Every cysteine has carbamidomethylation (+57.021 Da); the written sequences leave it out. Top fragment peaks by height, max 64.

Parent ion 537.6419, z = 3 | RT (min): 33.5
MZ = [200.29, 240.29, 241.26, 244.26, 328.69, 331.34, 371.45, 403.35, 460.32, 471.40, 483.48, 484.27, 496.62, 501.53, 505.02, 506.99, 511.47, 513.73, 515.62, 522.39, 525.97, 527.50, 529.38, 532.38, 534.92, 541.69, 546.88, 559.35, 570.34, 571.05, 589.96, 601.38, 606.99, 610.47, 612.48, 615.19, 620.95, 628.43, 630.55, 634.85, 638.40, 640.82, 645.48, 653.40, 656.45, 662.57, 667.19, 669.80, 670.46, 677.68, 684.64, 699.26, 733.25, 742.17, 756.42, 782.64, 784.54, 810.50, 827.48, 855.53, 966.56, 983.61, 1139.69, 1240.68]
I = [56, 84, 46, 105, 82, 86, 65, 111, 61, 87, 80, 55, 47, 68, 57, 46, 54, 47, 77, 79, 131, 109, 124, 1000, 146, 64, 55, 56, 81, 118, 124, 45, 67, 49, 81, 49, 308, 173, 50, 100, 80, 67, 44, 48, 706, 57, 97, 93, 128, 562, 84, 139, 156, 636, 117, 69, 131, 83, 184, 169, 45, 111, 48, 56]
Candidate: KEITGVQAKPVESPK
Match confidence: 99%
Elemental formula: C71H123N19O23
Calculated monoisotopic mass: 1609.9039 Da
Intensity explained: 54%
Backbone bonds with an ion: 13 of 14
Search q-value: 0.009
Taxon: Pogona vitticeps
Ion assignments: 240.29 is b2-H2O, 244.26 is y2, 328.69 is y6++ or y9+++, 331.34 is y3, 460.32 is y4, 529.38 is b5, 559.35 is y5, 570.34 is y11++, 610.47 is b6-H2O, 620.95 is y12++, 628.43 is b6, 638.40 is y6-H2O, 640.82 is b12++, 656.45 is y6, 677.68 is y13++, 684.64 is b13++, 733.25 is b14++ or y14-H2O++, 742.17 is y14++, 756.42 is b7, 784.54 is y7, 810.50 is b8-NH3, 827.48 is b8, 855.53 is y8, 966.56 is y9-NH3, 983.61 is y9, 1139.69 is y11, 1240.68 is y12

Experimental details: The sample derives from Pogona vitticeps. The peptides result from digestion with trypsin. Source instrument: Orbitrap Fusion Lumos. Fragment tolerance: 0.5 m/z.